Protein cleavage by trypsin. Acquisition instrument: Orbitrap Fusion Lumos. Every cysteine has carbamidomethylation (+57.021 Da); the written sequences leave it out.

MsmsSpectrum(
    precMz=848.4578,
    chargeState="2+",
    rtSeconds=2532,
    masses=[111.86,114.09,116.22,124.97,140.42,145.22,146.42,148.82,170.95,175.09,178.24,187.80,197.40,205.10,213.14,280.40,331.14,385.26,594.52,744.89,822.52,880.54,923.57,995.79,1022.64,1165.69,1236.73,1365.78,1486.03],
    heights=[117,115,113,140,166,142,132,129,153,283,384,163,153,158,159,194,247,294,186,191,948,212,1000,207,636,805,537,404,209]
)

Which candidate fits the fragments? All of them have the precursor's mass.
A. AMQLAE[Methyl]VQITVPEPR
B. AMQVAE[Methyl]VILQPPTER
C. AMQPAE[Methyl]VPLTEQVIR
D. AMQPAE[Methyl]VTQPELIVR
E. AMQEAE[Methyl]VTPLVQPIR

E, sequence AMQEAE[Methyl]VTPLVQPIR. How many b and y ions does each candidate match? 2 for A, 2 for B, 2 for C, 2 for D and 8 for E.

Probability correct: 0.90
Assignments: 385.26 y3 +PIR, 822.52 y7, 923.57 y8 +T, 1022.64 y9 +V, 1165.69 y10 +E[Methyl], 1236.73 y11 +A, 1365.78 y12 +E, 331.14 b3 +AMQ, 175.09 a2